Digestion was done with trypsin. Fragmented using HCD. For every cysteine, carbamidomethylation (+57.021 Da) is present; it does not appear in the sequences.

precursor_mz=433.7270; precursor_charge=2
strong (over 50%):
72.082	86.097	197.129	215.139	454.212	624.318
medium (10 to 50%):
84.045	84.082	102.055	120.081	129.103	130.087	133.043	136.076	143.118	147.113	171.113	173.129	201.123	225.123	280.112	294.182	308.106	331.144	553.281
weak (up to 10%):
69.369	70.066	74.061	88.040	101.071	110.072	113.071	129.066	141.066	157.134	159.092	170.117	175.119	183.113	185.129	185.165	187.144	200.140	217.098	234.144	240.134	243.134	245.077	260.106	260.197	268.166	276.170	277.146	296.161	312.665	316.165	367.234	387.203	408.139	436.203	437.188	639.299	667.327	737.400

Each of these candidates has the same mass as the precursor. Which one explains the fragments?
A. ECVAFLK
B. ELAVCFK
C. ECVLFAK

Option: B; peptide: ELAVCFK.

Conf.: confident
Peak labels:
86.097 → imm L/I
454.212 → y3
72.082 → imm V
215.139 → a2
624.318 → y5
294.182 → y2
553.281 → y4
143.118 → int(AV-CO)
147.113 → y1
280.112 → int(CF-CO)
133.043 → imm C(cam)
129.103 → y1-H2O
84.045 → imm E-H2O
331.144 → int(AVC)
120.081 → imm F
102.055 → a1
225.123 → b2-H2O
84.082 → imm K-NH3
130.087 → y1-NH3
171.113 → int(AV)
308.106 → int(CF)
296.161 → b3-H2O
243.134 → b2
437.188 → y3-NH3
260.106 → int(VC)
436.203 → y3-H2O
276.170 → y2-H2O
157.134 → int(LA-CO)
185.129 → int(LA)
277.146 → y4(2+)
312.665 → y5(2+)
737.400 → y6